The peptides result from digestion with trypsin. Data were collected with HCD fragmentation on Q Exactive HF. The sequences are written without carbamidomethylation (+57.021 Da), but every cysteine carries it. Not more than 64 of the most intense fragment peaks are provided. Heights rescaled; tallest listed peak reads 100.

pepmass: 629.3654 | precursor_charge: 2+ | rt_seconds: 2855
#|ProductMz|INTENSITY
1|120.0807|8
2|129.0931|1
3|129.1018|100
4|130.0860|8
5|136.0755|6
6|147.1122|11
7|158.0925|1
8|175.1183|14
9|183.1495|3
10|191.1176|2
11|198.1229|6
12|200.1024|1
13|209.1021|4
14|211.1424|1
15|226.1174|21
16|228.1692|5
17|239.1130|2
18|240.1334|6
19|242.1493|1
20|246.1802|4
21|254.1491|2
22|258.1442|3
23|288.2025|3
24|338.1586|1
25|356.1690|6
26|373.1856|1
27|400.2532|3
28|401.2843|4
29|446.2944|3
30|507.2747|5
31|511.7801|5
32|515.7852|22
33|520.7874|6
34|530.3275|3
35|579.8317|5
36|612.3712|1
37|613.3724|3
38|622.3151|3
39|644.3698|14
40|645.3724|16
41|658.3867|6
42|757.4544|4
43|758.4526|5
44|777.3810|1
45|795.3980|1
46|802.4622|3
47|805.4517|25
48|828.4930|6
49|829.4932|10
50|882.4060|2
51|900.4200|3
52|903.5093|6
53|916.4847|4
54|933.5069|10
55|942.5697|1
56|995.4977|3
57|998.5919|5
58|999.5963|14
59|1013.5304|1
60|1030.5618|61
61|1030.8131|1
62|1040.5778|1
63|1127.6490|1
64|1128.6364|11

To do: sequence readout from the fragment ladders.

With m/z 629.3654 and charge 2+, the precursor has a neutral mass of 1256.716 Da.

y ladder, starting at 19.018 for water plus a proton, read from the C-terminus:
y1 175.1183: +156.1005 = R
y2 288.2025: +113.0842 = L/I
y3 401.2843: +113.0818 = L/I
y4 530.3275: +129.0432 = E
y5 658.3867: +128.0592 = Q
y6 805.4517: +147.0650 = F
y7 933.5069: +128.0552 = Q
y8 1030.5618: +97.0549 = P
Mass difference, last y ion to MH+: 227.16 = possibly K + V

These steps get as far as {227.16}PQFQELLR, leaving the gaps open. Read L as L or I.

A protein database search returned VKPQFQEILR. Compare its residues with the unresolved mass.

The gap of 227.16 is VK, calculated 227.163.
The peptide's calculated mass is 1256.724 Da.

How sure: high, 99%
Peak labels:
175.1183	y1
288.2025	y2
401.2843	y3
530.3275	y4
658.3867	y5
805.4517	y6
933.5069	y7
1030.5618	y8
515.7852	y8^2+
579.8317	y9^2+
228.1692	b2
158.0925	y1-NH3
916.4847	y7-NH3
1013.5304	y8-NH3
507.2747	y8-NH3^2+
211.1424	b2-NH3
373.1856	internal-PQF
120.0807	immonium F
Further peaks fit a co-eluting peptide: FAHTNIESLVK (2+, m/z 629.84): y1 147.1122, y2 246.1802, b3 356.1690, y4 446.2944, y7 802.4622, b8 900.4200, y8 903.5093